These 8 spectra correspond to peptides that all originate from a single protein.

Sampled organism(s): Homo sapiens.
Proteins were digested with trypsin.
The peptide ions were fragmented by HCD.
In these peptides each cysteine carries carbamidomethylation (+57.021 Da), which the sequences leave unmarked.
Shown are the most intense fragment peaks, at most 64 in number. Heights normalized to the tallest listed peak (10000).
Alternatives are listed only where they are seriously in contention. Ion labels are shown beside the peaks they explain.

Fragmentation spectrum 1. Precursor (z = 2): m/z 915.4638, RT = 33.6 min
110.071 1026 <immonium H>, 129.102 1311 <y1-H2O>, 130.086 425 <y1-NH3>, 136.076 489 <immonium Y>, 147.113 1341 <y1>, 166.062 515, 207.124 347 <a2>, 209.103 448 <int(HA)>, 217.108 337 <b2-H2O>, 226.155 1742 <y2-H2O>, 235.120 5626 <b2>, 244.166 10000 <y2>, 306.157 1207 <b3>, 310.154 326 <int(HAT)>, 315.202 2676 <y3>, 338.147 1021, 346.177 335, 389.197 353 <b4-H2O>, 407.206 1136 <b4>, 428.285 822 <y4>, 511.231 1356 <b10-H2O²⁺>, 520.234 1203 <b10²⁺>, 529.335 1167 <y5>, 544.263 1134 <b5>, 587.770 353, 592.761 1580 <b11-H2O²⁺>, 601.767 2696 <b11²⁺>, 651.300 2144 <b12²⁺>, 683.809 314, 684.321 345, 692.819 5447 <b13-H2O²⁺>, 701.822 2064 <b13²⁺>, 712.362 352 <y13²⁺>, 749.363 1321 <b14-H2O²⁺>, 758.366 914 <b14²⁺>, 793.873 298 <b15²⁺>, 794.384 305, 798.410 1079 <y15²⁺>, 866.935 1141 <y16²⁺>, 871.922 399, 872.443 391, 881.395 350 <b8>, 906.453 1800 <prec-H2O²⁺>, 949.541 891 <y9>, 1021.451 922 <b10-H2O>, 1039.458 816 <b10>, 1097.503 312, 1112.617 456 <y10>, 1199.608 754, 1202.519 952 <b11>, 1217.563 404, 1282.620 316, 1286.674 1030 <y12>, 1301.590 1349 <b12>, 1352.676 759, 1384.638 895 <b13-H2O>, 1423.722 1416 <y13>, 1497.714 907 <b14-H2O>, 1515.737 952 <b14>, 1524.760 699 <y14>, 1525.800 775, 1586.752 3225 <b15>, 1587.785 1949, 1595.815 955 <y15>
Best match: PHATHSSYGTYVTLAPK, probability 0.99

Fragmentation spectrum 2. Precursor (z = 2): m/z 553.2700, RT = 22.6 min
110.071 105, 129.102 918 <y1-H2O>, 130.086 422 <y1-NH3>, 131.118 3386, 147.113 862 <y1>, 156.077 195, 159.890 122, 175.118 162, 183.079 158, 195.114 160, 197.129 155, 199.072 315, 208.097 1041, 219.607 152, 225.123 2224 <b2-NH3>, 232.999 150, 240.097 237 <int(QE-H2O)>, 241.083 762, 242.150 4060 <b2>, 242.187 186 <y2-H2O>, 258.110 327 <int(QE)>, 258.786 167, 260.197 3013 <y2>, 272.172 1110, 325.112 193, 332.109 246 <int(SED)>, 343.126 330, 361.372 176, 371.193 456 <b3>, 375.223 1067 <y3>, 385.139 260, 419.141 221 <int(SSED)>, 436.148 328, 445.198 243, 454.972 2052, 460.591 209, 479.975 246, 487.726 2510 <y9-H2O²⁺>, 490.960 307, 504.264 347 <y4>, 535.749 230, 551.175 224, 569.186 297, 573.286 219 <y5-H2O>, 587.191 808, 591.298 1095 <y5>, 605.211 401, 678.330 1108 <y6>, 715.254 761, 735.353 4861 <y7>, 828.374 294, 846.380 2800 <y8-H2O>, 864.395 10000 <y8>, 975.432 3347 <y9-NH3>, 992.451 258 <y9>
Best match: LQEGSSEDLK, probability 0.90

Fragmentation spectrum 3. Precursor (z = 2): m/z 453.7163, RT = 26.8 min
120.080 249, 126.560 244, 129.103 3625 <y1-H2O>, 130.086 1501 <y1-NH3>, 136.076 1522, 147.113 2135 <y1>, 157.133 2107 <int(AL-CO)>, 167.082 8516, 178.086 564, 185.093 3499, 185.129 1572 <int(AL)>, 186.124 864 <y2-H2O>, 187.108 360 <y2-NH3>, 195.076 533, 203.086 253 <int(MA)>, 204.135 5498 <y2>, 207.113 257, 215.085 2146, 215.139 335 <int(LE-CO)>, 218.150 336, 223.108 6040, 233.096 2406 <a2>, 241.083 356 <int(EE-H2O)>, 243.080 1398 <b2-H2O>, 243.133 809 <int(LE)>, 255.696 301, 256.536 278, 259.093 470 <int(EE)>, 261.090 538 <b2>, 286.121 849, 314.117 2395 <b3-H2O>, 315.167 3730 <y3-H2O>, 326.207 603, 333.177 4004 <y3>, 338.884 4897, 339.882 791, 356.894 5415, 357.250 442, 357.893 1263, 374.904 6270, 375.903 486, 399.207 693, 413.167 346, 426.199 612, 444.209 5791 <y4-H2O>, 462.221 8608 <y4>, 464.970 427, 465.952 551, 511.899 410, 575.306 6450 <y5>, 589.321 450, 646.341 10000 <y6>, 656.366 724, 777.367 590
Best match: EMALEEGK, probability 0.99

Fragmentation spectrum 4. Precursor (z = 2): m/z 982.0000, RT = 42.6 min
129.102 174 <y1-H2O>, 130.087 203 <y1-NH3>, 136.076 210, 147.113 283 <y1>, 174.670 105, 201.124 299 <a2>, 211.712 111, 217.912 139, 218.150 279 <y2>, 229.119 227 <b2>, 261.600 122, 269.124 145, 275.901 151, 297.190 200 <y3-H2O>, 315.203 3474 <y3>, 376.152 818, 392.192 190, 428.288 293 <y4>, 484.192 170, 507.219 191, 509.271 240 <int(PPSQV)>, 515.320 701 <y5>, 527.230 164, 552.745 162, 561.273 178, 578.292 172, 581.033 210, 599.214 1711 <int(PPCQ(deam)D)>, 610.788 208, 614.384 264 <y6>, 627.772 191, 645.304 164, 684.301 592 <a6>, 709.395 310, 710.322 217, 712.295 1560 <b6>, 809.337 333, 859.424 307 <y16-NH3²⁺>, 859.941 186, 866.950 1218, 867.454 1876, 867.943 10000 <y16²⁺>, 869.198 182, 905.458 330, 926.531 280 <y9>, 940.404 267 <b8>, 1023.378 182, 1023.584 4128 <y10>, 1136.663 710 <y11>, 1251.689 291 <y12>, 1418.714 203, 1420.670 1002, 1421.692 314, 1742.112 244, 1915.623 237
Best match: DLPPCQ(deam)DLPPSQVSLPAK, probability 0.99

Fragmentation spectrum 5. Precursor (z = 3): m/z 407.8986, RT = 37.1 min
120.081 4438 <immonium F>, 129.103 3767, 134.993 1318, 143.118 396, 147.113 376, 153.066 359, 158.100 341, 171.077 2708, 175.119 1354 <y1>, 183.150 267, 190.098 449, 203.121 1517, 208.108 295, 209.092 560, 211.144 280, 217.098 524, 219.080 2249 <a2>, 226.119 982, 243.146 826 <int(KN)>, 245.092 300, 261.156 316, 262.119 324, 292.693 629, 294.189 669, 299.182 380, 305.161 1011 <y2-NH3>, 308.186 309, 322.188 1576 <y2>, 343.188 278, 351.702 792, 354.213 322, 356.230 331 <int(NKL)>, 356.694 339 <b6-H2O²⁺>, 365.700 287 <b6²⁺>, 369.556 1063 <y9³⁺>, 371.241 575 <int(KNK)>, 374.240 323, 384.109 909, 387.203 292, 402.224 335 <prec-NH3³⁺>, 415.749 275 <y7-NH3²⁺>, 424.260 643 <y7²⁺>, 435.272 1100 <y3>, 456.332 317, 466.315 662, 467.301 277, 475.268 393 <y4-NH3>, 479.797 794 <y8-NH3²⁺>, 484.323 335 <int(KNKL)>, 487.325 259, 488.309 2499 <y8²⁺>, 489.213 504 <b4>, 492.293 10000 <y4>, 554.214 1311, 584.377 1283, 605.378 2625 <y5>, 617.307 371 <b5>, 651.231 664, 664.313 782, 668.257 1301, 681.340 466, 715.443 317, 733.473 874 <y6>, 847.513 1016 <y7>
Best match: DMKNKLGIFR, probability 0.99

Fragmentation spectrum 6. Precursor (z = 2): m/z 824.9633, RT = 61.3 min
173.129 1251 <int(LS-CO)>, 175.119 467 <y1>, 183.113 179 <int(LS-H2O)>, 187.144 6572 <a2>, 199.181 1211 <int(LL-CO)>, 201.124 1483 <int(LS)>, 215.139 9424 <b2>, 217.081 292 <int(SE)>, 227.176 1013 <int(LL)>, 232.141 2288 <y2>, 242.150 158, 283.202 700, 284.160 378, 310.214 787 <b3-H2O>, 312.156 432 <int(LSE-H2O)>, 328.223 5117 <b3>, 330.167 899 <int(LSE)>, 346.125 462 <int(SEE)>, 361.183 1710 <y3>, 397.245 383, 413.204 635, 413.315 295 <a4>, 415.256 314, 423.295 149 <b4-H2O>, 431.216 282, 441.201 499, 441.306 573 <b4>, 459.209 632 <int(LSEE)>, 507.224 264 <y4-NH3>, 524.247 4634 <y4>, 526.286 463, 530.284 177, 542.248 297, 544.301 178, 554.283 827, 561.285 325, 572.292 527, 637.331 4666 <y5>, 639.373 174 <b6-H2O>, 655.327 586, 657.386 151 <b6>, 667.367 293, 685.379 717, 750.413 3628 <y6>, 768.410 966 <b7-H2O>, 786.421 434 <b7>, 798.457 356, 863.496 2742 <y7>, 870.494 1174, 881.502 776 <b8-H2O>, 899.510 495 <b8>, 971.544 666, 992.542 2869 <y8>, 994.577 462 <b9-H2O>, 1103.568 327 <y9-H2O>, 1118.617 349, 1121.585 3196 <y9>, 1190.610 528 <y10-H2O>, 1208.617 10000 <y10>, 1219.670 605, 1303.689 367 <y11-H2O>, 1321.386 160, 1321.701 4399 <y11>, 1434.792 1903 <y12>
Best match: TLLLSEELLLYEGR, probability 0.99

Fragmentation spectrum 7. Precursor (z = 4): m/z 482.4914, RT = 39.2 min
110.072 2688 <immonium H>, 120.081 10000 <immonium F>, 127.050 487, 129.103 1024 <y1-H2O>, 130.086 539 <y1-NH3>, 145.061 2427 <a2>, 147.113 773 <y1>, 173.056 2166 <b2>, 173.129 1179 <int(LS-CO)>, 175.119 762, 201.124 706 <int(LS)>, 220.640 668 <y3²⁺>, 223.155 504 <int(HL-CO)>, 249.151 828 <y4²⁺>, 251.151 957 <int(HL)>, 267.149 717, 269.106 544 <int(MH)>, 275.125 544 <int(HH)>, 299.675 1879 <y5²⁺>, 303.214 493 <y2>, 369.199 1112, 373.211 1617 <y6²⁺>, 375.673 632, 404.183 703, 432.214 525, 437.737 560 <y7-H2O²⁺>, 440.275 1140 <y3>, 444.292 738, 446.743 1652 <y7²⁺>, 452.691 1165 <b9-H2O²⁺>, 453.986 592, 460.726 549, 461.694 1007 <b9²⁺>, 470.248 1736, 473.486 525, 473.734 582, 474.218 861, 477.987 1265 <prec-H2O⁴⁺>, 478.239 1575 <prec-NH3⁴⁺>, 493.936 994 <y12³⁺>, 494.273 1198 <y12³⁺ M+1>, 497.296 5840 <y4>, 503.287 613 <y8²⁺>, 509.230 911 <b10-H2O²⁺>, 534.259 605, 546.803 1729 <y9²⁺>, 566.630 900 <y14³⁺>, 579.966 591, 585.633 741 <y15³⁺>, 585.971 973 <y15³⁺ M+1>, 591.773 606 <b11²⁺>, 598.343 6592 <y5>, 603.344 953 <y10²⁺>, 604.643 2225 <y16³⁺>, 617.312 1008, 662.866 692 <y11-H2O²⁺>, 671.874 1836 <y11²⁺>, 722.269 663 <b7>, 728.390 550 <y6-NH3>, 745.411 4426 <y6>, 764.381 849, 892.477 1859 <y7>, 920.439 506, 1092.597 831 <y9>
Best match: N(deam)GGSMHHLSLFFTGHRK, probability 0.99

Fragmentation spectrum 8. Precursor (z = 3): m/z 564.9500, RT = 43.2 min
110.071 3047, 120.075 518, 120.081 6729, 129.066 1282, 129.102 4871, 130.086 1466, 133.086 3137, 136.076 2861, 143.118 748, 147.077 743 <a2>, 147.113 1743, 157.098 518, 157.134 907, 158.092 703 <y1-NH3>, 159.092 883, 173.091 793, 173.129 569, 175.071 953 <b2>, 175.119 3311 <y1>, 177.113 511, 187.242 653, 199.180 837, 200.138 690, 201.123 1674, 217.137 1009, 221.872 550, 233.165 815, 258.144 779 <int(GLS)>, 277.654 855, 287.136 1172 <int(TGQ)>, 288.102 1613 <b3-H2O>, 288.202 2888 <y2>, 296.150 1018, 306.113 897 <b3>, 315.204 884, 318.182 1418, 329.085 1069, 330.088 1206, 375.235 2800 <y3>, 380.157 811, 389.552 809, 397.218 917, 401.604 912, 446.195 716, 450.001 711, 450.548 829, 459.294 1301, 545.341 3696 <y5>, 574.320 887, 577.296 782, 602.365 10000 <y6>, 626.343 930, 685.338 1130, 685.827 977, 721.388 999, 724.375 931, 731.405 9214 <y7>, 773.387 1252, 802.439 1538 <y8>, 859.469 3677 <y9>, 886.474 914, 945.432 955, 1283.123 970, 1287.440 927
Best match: SSMIETGQGAEGGLSLR, probability 0.90

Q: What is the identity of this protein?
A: Regulator of G-protein signaling 3 (RGS3, P49796).

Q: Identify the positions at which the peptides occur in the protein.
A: PHATHSSYGTYVTLAPK (533-549), TLLLSEELLLYEGR (568-581), LQEGSSEDLK (621-630), EMALEEGK (690-697), DLPPCQDLPPSQVSLPAK (810-827), SSMIETGQGAEGGLSLR (916-932), NGGSMHHLSLFFTGHRK (989-1005), DMKNKLGIFR (1030-1039).

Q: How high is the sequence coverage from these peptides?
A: 111 of 1198 residues, which is 9%.